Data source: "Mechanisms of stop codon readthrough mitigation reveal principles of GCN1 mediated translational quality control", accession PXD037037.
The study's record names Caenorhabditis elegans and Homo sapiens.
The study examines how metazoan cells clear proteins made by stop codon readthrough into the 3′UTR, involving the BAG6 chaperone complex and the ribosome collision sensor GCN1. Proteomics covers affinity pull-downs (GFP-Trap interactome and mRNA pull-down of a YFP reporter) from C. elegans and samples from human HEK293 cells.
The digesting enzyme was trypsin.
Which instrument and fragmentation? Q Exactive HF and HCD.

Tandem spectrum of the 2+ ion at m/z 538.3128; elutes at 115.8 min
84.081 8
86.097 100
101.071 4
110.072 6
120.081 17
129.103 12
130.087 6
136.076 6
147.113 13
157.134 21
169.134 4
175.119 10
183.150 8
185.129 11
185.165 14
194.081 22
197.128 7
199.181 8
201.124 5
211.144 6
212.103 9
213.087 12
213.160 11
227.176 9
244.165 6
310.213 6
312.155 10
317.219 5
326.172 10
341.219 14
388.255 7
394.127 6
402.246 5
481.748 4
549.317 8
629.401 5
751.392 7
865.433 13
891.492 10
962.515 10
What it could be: {"IADFLQAGLK": 0.99}
Calculated monoisotopic mass: 1074.6073 Da; Share of listed intensity explained: 48%; Backbone bonds with an ion: 5 of 9; From protein: Tyrosine--tRNA ligase (yars-1, G5ED95); Taxon: Caenorhabditis elegans
Explained peaks:
- Imm-L/I, 86.097
- a2, 157.134
- Imm-F, 120.081
- y1, 147.113
- y1-H2O, 129.103
- b2, 185.129
- y8, 891.492
- Imm-K-NH3, 84.081
- y4, 388.255
- y1-NH3, 130.087
- y6, 629.401
- y3, 317.219
- Imm-Q, 101.071